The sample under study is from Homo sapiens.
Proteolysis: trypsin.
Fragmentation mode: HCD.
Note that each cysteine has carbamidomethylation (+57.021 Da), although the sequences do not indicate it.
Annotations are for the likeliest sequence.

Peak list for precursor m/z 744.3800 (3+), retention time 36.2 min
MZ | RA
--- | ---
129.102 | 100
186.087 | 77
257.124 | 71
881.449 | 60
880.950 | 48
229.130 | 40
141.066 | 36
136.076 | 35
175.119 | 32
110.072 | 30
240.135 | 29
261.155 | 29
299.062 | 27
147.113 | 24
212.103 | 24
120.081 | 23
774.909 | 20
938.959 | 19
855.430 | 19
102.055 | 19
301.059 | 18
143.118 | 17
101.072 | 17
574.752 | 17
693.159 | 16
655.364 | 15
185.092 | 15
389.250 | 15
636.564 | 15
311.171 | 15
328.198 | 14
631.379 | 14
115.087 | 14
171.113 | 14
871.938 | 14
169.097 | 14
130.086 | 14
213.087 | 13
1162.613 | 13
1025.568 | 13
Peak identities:
147.113  y(1) +K
261.155  y(3) +GG
389.250  y(4) +K
631.379  y(6) +LE
1025.568  y(10)
774.909  y(15) 2+
880.950  y(17) 2+ +PD
186.087  b(3) +GGA
257.124  b(4) +A
129.102  y(1)-H2O
130.086  y(1)-NH3
871.938  y(17)-H2O 2+
229.130  a(4)
102.055  imm E
110.072  imm H
881.449  y(17) 2+ 13C
Sequences that fit:
1. GGAAVDPDSGLEHSAHVLEKGGK (good)
Theoretical neutral mass: 2230.0978 Da | Precursor error: +9.1 ppm | Taxon: Homo sapiens | Measured neutral mass: 2230.118 Da